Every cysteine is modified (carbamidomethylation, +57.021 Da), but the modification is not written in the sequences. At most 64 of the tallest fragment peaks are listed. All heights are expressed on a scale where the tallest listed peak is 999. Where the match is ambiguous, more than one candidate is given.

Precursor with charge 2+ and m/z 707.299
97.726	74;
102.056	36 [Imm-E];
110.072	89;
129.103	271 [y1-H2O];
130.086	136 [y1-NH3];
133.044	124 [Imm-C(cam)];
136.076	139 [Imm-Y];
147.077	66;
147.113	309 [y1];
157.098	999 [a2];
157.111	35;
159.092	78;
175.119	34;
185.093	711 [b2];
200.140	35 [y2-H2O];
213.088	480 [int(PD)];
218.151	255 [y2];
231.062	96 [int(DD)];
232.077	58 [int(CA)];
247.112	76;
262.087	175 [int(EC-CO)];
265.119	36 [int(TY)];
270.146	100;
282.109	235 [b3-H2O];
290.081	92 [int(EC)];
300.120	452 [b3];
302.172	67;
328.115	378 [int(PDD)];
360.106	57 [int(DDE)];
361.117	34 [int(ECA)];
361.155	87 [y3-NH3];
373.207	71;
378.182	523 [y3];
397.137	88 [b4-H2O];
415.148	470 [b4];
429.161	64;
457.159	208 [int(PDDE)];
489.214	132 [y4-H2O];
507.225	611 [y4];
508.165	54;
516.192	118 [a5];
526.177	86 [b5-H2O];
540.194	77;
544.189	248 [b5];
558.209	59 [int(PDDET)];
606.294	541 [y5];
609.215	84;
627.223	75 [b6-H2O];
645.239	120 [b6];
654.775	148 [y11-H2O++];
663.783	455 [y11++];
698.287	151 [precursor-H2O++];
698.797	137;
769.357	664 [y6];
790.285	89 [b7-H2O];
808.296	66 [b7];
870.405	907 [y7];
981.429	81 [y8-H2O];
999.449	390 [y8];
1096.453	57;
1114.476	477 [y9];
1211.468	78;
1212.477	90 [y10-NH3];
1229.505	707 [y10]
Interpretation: SPDDETYVECAK (confidence 0.99)
Modified residues: only the fixed ones
Molecular formula: C58H88N14O25S
Backbone bonds with an ion: 11 of 11

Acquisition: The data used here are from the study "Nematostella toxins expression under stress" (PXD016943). The sample material stems from Nematostella vectensis. Experimental condition: material: whole polyps (3 females pooled); strain: North Carolina population; treatment: control (20 °C, normal conditions). Peptides were generated by digestion with trypsin. Mass spectrometer Q Exactive, fragmentation HCD.